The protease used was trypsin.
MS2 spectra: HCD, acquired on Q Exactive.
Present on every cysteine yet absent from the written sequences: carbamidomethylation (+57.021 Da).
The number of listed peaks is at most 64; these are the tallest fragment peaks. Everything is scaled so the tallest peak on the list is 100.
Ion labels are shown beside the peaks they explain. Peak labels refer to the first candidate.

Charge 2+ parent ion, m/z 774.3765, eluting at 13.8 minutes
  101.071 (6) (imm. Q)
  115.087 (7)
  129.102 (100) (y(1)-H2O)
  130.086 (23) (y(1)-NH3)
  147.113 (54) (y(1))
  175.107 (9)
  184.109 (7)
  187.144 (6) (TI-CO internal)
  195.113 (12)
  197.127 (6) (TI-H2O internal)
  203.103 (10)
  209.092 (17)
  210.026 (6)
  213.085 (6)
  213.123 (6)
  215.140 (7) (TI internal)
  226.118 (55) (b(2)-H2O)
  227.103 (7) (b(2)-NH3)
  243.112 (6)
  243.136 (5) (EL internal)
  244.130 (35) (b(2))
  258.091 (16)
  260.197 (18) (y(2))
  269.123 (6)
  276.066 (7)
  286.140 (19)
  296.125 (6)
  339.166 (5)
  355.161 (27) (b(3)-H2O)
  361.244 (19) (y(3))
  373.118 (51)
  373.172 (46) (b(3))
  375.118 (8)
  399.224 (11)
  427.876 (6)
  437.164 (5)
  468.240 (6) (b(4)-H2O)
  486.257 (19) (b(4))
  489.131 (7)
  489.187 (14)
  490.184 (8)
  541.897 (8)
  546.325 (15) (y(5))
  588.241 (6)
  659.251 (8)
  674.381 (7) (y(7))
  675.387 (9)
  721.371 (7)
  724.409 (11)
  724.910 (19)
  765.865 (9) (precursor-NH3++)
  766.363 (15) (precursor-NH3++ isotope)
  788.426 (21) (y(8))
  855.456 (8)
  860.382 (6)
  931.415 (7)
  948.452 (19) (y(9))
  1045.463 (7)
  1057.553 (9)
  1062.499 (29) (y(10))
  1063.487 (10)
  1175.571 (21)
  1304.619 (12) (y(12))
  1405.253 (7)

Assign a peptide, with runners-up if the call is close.
DKELNCNGAGQTIK
How sure: 0.99
Alternatives: none

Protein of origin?
Venom factor isoform X1 (LOC106592053, A0ABM3DZ83), residues 1258 to 1271.

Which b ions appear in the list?
b2, b3 and b4.

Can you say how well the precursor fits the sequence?
Error in ppm: -1.6 (calculated m/z 774.3778).